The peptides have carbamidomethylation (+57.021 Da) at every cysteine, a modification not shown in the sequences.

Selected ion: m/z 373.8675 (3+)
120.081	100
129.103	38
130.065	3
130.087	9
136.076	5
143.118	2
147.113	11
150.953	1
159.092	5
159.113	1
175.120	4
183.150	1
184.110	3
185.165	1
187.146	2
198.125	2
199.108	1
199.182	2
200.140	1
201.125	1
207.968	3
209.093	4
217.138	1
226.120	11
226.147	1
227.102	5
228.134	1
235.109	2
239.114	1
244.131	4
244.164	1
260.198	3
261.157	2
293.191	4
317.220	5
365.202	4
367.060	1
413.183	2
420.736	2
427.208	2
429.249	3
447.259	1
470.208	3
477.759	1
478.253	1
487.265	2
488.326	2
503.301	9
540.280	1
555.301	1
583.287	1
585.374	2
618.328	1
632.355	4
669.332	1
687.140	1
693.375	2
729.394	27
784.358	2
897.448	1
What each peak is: imm(F) = 120.08, y1-H2O = 129.10, y1-NH3 = 130.09, y1 = 147.11, imm(W) = 159.09, y3(2+) = 159.11, PE-CO internal = 199.11, PE-H2O internal = 209.09, PE internal = 227.10, a2 = 235.11, DK internal = 244.13, y2 = 260.20, y3 = 317.22, y6(2+) = 365.20, PEW internal = 413.18, y7-NH3(2+) = 420.74, y7(2+) = 429.25, PEWG internal = 470.21, y8-H2O(2+) = 477.76, y8-NH3(2+) = 478.25, y4 = 503.30, PEWGL internal = 583.29, y6 = 729.39
Top candidate: FDKPEWGLK (0.99)
PTMs: none; Calculated mass: 1118.5760 Da; Share of listed intensity explained: 76%; Backbone bonds with an ion: 6 of 8; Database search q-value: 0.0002; Precursor neutral mass: 1118.581 Da; Residues whose order the peaks leave open: F1-D2, P4-E5

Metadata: Recorded for this sample: organism: Plasmodium falciparum; strain: NF54; extract: streptavidin pull-down of biotinylated proteins; method: nanoLC-MS/MS Orbitrap Exploris 480 DDA positive mode. Proteins were subjected to digestion with trypsin. Precursors were fragmented using HCD.